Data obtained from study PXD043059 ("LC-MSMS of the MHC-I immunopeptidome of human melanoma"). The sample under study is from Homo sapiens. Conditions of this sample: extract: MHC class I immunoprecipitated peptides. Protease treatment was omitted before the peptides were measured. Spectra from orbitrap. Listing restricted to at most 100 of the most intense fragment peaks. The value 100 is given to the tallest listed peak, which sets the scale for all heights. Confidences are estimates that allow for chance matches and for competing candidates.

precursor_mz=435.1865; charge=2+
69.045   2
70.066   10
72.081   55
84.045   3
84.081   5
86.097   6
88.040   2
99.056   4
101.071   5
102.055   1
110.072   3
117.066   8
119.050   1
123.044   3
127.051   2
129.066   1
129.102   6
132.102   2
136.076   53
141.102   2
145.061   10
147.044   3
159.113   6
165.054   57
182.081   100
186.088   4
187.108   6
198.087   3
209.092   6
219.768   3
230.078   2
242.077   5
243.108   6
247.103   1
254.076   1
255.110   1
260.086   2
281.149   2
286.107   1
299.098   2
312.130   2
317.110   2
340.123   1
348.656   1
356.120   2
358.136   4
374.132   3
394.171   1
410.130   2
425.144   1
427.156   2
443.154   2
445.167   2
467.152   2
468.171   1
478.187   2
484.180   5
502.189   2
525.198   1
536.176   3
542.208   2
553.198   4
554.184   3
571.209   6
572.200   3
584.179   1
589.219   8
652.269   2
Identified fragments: 182.081 -> y_1 | 281.149 -> y_2 | 145.061 -> b_2 | 260.086 -> b_3 | 317.110 -> b_4 | 374.132 -> b_5 | 502.189 -> b_6 | 589.219 -> b_7 | 127.051 -> b_2-H2O | 242.077 -> b_3-H2O | 299.098 -> b_4-H2O | 356.120 -> b_5-H2O | 484.180 -> b_6-H2O | 571.209 -> b_7-H2O | 572.200 -> b_7-NH3 | 117.066 -> a_2 | 159.113 -> int(SV-CO) | 186.088 -> int(GQ) | 187.108 -> int(SV) | 230.078 -> int(DGG) | 243.108 -> int(GGQ) | 358.136 -> int(DGGQ) | 72.081 -> imm. V | 84.045 -> imm. Q-NH3 | 88.040 -> imm. D | 101.071 -> imm. Q | 136.076 -> imm. Y
Rank 1: GSDGGQSVY (almost certain)
Precursor mass error: +2.5 ppm | Intensity explained: 66% | Bond coverage: 7 of 8 | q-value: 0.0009 | From protein: Adenosine 5'-monophosphoramidase HINT1 (HINT1, P49773) | Position in protein: 101-109 | Protein's organism: Homo sapiens | Stretches of unproven order: G1-S2